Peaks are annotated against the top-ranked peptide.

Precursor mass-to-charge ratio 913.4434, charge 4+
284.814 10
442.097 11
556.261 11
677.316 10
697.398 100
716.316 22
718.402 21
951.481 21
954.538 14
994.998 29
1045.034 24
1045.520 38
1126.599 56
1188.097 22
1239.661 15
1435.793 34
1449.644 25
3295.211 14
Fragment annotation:
697.398,y6+
954.538,y9+ +ASV
1126.599,y11+ +GD
1239.661,y12+ +I
1435.793,y14+ +PV
718.402,y14++
1045.034,y20++
1449.644,b13+
716.316,b13-H2O++
Interpretation: QFIRSPNESSMGDITSGTFC(cam)PVIGDASVPPEKAR [toss-up, 60%]
Measured neutral mass: 3649.744 Da

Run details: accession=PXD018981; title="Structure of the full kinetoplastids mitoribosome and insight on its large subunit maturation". The study covers Leishmania tarentolae and Trypanosoma cruzi cruzi. Enzyme: trypsin. Measurements were performed with Q Exactive as the instrument.